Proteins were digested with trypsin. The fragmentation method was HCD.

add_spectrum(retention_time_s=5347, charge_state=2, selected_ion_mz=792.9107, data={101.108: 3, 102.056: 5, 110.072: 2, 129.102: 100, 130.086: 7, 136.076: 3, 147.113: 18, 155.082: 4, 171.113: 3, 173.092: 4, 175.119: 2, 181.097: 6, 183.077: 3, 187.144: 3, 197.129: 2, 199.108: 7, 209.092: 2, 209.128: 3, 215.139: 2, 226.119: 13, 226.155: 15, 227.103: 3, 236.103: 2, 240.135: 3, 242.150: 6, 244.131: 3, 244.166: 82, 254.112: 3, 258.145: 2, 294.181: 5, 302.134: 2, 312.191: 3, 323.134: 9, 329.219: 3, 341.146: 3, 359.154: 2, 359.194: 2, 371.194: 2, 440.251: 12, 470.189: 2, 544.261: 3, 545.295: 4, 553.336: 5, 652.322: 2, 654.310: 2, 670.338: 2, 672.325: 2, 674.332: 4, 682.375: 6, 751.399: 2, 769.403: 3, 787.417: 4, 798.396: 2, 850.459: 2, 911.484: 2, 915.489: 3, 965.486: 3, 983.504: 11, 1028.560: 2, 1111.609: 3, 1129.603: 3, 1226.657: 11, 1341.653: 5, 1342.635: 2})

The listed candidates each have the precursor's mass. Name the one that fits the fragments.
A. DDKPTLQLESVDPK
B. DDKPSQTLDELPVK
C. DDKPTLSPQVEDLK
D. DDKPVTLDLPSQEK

A, sequence DDKPTLQLESVDPK. How many b and y ions does each candidate match? 15 for A, 4 for B, 7 for C and 5 for D.

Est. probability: 0.90
Also possible: DKDPTLQLESVDPK, 0.05
Interpreted peaks for the first candidate:
* 101.108 = immonium K
* 102.056 = immonium E
* 129.102 = y(1)-H2O
* 130.086 = y(1)-NH3
* 147.113 = y(1)
* 226.155 = y(2)-H2O
* 244.166 = y(2)
* 294.181 = int(PTL-H2O)
* 302.134 = int(SVD)
* 312.191 = int(PTL)
* 341.146 = b(3)-H2O
* 359.154 = b(3)
* 359.194 = y(3)
* 371.194 = int(QLE)
* 440.251 = y(4)-H2O
* 545.295 = y(5)
* 553.336 = int(PTLQL)
* 652.322 = b(6)-H2O
* 670.338 = b(6)
* 674.332 = y(6)
* 682.375 = int(PTLQLE)
* 769.403 = y(7)-H2O
* 787.417 = y(7)
* 798.396 = b(7)
* 911.484 = b(8)
* 915.489 = y(8)
* 1028.560 = y(9)
* 1111.609 = y(10)-H2O
* 1129.603 = y(10)
* 1226.657 = y(11)
* 1341.653 = b(12)